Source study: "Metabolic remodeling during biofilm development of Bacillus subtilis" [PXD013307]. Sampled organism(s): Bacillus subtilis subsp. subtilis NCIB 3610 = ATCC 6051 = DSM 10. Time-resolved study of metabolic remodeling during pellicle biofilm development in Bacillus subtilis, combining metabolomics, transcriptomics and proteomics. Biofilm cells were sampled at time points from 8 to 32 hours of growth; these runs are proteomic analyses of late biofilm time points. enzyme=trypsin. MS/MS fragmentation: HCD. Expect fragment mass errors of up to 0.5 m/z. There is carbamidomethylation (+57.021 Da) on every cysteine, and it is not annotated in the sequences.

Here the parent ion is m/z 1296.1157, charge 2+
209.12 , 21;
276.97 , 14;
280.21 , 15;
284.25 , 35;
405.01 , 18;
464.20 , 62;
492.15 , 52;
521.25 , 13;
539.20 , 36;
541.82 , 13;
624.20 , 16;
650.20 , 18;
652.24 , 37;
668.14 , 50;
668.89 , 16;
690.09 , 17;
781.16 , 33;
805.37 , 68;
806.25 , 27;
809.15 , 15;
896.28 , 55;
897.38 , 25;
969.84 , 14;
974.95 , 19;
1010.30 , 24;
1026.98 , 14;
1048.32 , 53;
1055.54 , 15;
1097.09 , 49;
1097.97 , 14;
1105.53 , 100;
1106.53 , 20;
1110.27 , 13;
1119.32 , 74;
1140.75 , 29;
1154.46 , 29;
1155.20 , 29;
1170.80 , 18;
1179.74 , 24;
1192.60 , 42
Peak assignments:
- y5, 539.20
- y6, 668.14
- y7, 805.37
- y10, 1048.32
- y11, 1105.53
- y20²⁺, 1119.32
- y21²⁺, 1154.46
- b3, 284.25
- b5, 492.15
- b6, 652.24
- b7, 781.16
- b8, 896.28
- b9, 1010.30
- b19²⁺, 1026.98
- b20²⁺, 1055.54
- y5-H2O, 521.25
- y6-H2O, 650.20
- a6, 624.20
- a5 or y4-H2O, 464.20
- b10 or b21-H2O²⁺, 1097.09
- y7 13C, 806.25
- b8 13C, 897.38
- y11 13C, 1106.53
Interpretation: AIVAHCEDNSLIYGGSVHEGTFSK, 99%
Modified residues: only the fixed ones | Chemical formula: C112H171N31O38S | Theoretical neutral mass: 2590.2122 Da | Precursor error: +1.8 ppm | Intensity explained: 73% | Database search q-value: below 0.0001 | From protein: Dihydroorotase (pyrC, P25995) | Position in protein: 174-197